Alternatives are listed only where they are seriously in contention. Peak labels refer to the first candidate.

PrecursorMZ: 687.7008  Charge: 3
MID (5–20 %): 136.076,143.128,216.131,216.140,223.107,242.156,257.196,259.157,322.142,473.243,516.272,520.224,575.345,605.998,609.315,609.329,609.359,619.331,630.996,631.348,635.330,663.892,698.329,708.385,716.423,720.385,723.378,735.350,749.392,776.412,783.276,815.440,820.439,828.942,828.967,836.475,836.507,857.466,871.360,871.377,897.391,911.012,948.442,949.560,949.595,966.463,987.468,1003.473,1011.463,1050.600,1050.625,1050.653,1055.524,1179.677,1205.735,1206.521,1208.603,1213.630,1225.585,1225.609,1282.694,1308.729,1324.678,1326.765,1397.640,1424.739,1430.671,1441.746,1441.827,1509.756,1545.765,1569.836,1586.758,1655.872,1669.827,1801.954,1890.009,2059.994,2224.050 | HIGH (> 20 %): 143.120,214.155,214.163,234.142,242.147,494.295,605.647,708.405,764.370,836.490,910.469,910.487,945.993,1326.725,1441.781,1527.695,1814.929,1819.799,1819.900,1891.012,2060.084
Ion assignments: [(234.14, "y2 +SK"), (494.30, "y4 +FL"), (609.33, "y5 +D"), (708.39, "y6 +V"), (836.49, "y7 +K"), (949.56, "y8 +L"), (1050.63, "y9 +T"), (1179.68, "y10 +E"), (1326.73, "y11 +F"), (1441.75, "y12 +D"), (1569.84, "y13 +K"), (828.94, "y14²⁺ +S"), (910.47, "y15²⁺ +Y"), (1891.01, "y16 +A"), (945.99, "y16²⁺"), (631.00, "y16³⁺"), (242.15, "b2 +(cam)-IA"), (1011.46, "b8"), (1225.61, "b10 +TL"), (216.13, "y2-H2O"), (1308.73, "y11-H2O"), (1424.74, "y12-NH3"), (776.41, "y13-H2O²⁺"), (820.44, "y14-NH3²⁺"), (1801.95, "y15-H2O"), (1208.60, "b10-NH3"), (143.12, "a1"), (214.16, "a2"), (136.08, "imm. Y")]
Likeliest peptide: (cam)-IAYSKDFETLKVDFLSK
Estimated confidence: fairly high
PTMs: carbamidomethylation on the N-terminus; Molecular formula: C96H149N21O29; Monoisotopic mass: 2060.0830 Da; Mass error: -1.2 ppm; Bonds covered: 14 of 16; Protein: Glutathione S-transferase class-mu 26 kDa isozyme (P08515); Observed mass: 2060.081 Da; Stretches of unproven order: F14-L15, S16-K17

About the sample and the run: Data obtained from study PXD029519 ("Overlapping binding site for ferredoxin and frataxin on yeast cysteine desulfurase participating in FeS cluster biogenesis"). The study covers Escherichia coli and Saccharomyces cerevisiae. Purified yeast iron-sulfur cluster assembly proteins produced in E. coli were analysed by in-gel digestion and LC-MS/MS. The run confirms the presence of E. coli acyl carrier protein in the NIA complex preparation and identifies degradation products of the Yah1-GST fusion protein. Digestion protease: trypsin. Spectra were acquired on TripleTOF 5600.